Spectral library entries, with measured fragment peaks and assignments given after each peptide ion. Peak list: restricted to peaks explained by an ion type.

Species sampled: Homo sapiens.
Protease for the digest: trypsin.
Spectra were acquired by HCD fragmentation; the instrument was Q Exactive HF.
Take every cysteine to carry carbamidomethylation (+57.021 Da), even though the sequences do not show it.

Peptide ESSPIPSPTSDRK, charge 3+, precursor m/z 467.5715
101.108,3(imm K) 102.055,5(a1+) 112.087,3(imm R-NH3) 129.102,67(y1-H2O+) 130.086,68(y1-NH3+) 147.113,100(y1+) 189.086,3(a2+) 199.071,4(b2-H2O+)
217.084,3(b2+) 303.213,4(y2+) 352.190,15(y6++) 395.705,3(y7++) 444.232,18(y8++) 460.213,3(int. TSDR) 500.777,3(y9++) 606.322,5(y5+)
703.380,14(y6+) 790.406,3(y7+) 887.460,11(y8+)
Match confidence: 99%

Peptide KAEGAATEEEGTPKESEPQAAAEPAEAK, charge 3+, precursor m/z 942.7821
101.107,4(a1+) 129.102,59(y1-H2O+) 130.086,8(y1-NH3+) 147.113,12(y1+) 183.113,5(b2-NH3+) 200.139,13(b2+) 201.086,4(int. AE) 218.150,29(y2+)
226.118,9(int. PQ) 226.155,22(int. PK) 298.139,13(int. AEP) 311.171,6(b3-H2O+) 329.144,4(int. AEGA) 329.182,20(b3+) 347.193,6(y3+) 368.194,4(b4-H2O+)
369.177,9(b4-NH3+) 457.240,9(b5+) 497.272,4(y5-H2O+) 515.282,84(y5+) 528.276,15(b6+) 541.776,30(y11++) 568.273,6(int. PQAAAE) 571.272,22(int. PKESE)
629.324,7(b7+) 644.326,13(y6+) 715.362,14(y7+) 755.852,5(b15-H2O++) 758.367,6(b8+) 764.865,13(b15++) 786.396,17(y8+) 808.371,6(b16++)
826.910,24(y16++) 857.438,17(y9+) 863.895,10(b17-H2O++) 872.897,32(b17++) 887.410,8(b9+) 905.937,7(y18++) 936.788,20(precursor-H2O+++) 937.112,45(precursor-NH3+++)
970.462,7(y19++) 985.460,13(b19++) 1012.452,4(b20-NH3++) 1016.447,12(b10+) 1020.970,8(b20++) 1034.978,9(y20++) 1047.472,4(b21-H2O++) 1047.988,4(b21-NH3++)
1056.491,6(b21++) 1073.465,7(b11+) 1082.548,100(y11+) 1092.001,8(b22++) 1099.511,6(y21++) 1147.522,7(b23-H2O++) 1150.030,11(y22++) 1156.527,36(b23++)
1174.520,51(b12+) 1185.535,10(y23++) 1211.580,9(y12+) 1221.057,5(y24++) 1249.595,10(y25++) 1296.590,6(b26-NH3++) 1298.613,15(y13+) 1305.084,5(b26++)
1314.088,7(y26++) 1349.615,6(y27++) 1427.643,8(y14+) 1652.800,9(y16+) 1744.765,10(b17+)
Match confidence: 99%